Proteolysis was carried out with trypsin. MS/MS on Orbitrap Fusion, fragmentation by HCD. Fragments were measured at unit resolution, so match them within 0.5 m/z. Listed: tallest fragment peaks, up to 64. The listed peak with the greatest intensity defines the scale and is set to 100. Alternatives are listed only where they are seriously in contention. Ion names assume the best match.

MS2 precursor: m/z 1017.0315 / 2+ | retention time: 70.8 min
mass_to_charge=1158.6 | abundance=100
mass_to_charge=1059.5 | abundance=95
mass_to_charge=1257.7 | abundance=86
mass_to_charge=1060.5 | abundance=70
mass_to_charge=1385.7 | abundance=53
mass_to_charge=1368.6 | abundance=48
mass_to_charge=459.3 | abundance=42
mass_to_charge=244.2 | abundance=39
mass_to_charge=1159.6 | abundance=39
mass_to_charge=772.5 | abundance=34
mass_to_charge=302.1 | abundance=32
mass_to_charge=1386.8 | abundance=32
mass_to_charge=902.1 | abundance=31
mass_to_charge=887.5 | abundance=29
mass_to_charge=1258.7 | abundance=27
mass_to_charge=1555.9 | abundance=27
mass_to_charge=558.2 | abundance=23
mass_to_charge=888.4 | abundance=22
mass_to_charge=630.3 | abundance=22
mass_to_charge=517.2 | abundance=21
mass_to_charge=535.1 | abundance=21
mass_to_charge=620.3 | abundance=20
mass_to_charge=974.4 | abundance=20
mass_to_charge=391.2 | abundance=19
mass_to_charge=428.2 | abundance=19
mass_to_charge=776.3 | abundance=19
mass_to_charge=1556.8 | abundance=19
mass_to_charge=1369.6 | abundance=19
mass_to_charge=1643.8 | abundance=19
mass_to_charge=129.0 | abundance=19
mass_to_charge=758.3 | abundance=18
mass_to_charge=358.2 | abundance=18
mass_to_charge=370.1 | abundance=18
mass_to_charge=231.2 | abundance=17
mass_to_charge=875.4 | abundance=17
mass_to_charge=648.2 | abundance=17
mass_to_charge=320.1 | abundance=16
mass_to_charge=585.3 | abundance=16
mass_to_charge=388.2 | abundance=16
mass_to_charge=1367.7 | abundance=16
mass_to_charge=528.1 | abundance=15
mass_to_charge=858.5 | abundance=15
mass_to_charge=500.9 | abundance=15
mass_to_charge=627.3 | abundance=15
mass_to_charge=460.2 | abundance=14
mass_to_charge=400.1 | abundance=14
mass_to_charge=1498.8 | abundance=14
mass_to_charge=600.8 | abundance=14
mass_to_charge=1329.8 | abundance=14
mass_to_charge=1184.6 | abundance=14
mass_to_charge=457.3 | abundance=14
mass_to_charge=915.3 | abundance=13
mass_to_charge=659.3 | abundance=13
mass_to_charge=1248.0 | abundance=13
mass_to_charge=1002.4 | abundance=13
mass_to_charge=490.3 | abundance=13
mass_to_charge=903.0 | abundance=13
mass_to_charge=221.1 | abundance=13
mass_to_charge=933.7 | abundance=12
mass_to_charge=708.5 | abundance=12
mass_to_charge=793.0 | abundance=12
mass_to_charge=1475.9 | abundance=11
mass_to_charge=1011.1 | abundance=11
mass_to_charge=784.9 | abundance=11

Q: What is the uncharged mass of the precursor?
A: Neutral mass: 2032.048 Da; formula: (m/z − 1.00728) × 2.

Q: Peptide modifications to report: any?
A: None.

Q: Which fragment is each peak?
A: 129.0 (y1-H2O) | 221.1 (a2) | 231.2 (b2-H2O) | 244.2 (y2) | 302.1 (b3-H2O) | 320.1 (b3) | 358.2 (y3) | 391.2 (b4) | 459.3 (y4) | 517.2 (b6-H2O) | 535.1 (b6) | 558.2 (y5) | 620.3 (a7) | 630.3 (b7-H2O) | 648.2 (b7) | 659.3 (y6) | 758.3 (b8-H2O) | 772.5 (y7) | 776.3 (b8) | 858.5 (b9-NH3) | 875.4 (b9) | 887.5 (y8) | 974.4 (b10) | 1002.4 (y9) | 1059.5 (y10) | 1060.5 (y10+i) | 1158.6 (y11) | 1159.6 (y11+i) | 1257.7 (y12) | 1258.7 (y12+i) | 1367.7 (y13-H2O) | 1385.7 (y13) | 1386.8 (y13+i) | 1475.9 (b15) | 1498.8 (y14) | 1555.9 (y15)

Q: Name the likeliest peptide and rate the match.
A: {"FTAASGIQVVGDDLTVTNPK": 0.90}

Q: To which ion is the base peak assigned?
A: The signal at m/z 1158.6 is annotated y11: the last 11 residues (VGDDLTVTNPK), charge 1+.